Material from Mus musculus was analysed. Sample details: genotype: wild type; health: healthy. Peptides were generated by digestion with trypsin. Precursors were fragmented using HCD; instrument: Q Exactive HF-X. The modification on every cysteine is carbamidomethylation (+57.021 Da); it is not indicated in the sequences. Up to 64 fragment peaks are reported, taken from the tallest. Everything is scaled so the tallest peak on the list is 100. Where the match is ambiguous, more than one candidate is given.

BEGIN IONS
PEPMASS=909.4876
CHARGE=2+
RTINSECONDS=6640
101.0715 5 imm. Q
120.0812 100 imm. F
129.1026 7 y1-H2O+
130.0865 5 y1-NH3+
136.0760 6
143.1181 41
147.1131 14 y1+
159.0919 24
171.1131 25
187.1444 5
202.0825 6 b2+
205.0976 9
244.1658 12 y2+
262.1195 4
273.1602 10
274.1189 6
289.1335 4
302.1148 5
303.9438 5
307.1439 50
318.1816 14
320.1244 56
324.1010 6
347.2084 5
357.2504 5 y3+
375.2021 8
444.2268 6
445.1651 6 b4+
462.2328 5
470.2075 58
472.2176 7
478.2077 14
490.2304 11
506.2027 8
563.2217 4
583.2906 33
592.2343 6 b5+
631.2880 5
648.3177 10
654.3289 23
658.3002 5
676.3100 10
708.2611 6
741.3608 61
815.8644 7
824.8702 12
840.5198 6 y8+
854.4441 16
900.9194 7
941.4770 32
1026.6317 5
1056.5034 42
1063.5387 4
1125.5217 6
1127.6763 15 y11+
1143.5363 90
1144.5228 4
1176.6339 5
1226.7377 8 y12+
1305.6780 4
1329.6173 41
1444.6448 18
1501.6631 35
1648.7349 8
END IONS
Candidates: {"NSDQFVTSVLDGVVLPK": 0.99}
Modified residues: none | Elemental formula: C81H132N20O27 | Theoretical neutral mass: 1816.9571 Da | Matched intensity: 18% | Protein match: Carboxylesterase 1F (Ces1f, Q91WU0) | Residues: 313-329 | Protein's organism: Mus musculus | Measured neutral mass: 1816.961 Da
Probably mixed in: GIFGDWSDSISALYCK (2+), giving b2+ 171.1131, y2+ 307.1439, b3+ 318.1816, b4+ 375.2021, y3+ 470.2075, b5+ 490.2304, y4+ 583.2906, y5+ 654.3289, b6+ 676.3100, y6+ 741.3608, y7+ 854.4441, y8+ 941.4770, y9+ 1056.5034, y10+ 1143.5363, y11+ 1329.6173, y12+ 1444.6448, y13+ 1501.6631, y14+ 1648.7349